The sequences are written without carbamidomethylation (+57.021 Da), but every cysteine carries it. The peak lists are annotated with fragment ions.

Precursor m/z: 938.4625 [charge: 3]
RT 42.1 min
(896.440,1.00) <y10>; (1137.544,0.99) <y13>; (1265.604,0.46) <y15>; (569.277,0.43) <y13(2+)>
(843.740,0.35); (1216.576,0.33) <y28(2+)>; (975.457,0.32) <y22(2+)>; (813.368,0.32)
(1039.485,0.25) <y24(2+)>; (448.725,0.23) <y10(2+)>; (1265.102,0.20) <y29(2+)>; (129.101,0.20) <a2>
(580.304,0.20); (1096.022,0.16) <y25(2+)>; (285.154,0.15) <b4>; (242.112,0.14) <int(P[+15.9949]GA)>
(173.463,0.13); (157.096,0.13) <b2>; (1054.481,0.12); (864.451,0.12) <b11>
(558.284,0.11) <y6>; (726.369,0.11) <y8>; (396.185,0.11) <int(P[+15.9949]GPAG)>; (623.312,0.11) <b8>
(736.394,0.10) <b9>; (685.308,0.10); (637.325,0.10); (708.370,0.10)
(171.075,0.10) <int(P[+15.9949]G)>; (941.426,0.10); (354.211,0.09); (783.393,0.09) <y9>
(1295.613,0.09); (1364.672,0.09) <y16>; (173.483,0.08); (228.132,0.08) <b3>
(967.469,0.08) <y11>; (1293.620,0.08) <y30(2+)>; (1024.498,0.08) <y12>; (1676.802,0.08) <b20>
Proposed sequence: GVAGPP[+15.9949]GALGAP[+15.9949]GKDGDVGAP[+15.9949]GAP[+15.9949]GPAGPAGEK, probability 70%
Measured neutral mass: 2812.366 Da

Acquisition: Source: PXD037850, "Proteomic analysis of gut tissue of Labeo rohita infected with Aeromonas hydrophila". Sample organism: Labeo rohita. Conditions of this sample: material: intestine tissue; treatment: vehicle (PBS injection); time: 48 hours post infection. Proteins were subjected to digestion with trypsin. Acquired on Orbitrap Fusion with HCD.